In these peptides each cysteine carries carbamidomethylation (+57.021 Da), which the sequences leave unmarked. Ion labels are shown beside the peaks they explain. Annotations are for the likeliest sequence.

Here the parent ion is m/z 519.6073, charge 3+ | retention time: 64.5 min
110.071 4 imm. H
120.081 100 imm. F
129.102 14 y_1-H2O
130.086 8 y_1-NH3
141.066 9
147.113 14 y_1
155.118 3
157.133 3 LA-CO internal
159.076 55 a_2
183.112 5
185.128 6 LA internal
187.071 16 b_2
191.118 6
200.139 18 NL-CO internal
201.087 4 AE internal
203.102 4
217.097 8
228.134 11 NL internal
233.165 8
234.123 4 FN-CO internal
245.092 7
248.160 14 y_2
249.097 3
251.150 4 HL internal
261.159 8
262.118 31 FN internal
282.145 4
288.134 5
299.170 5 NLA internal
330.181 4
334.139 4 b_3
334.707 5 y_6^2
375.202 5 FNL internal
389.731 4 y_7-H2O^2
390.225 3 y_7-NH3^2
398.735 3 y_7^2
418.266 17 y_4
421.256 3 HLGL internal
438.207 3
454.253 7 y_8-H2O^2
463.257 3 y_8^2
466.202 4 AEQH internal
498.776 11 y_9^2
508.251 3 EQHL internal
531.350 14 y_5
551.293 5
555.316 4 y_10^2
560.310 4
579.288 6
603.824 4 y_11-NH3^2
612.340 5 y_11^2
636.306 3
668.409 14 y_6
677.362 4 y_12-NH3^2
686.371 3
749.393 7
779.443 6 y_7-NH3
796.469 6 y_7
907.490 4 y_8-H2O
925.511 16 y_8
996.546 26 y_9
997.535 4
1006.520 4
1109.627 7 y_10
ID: N[Deamidated]AFNLAEQHLGLTK, confident, 99%
Elemental formula: C69H109N19O22
Explained intensity: 81%
Bond coverage: 11 of 13
Taxon: Homo sapiens
Neutral mass: 1555.800 Da
Stretches of unproven order: N1-A2, G11-L12

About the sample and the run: This one is from Homo sapiens. Recorded for this sample: clinical group: histologically normal; time: adult; material: spinal cord; extract: basic reversed-phase peptide fractionation; method: basic reversed-phase fractionation, LTQ Orbitrap Elite; fraction: 16. The fragmentation method was HCD.